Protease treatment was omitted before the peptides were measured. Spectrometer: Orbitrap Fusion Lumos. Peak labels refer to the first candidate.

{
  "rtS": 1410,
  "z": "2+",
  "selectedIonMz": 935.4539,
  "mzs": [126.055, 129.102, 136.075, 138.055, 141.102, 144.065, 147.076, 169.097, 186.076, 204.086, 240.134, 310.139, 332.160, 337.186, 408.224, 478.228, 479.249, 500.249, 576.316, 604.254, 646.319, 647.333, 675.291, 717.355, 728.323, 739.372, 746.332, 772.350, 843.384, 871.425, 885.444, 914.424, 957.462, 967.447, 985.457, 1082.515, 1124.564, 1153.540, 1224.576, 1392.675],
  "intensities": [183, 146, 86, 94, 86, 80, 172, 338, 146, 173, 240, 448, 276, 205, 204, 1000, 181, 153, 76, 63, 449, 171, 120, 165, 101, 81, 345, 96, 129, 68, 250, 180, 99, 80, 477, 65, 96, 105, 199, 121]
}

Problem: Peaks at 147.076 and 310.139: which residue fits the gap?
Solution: Difference 163.063, in line with tyrosine (Y) (residue mass 163.063).

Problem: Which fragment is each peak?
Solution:
  147.076 y1
  310.139 y2
  478.228 y4
  646.319 y6
  717.355 y7
  885.444 y9
  1124.564 y12
  604.254 b6
  675.291 b7
  746.332 b8
  843.384 b9
  914.424 b10
  985.457 b11
  1082.515 b12
  1153.540 b13
  1224.576 b14
  1392.675 b16
  728.323 b8-H2O
  967.447 b11-H2O
  957.462 a11
  141.102 AP-CO internal
  169.097 AP internal
  240.134 AAP internal
  332.160 PAY internal
  337.186 PAAP internal
  408.224 PAAPA internal
  500.249 PAPAY internal
  136.075 Y immonium

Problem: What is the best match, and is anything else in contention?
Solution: GSDSKEAAPAAPAAPAPAYQ (prob. 99%)

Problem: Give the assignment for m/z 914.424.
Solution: The peak at m/z 914.424 comes from b10, that is, the first 10 residues (GSDSKEAAPA), charge 1+.

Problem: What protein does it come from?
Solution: Coiled-coil-helix-coiled-coil-helix domain-containing protein 10, mitochondrial isoform X2 (LOC103518194, A0A3Q0JBJ3), residues 84 to 103.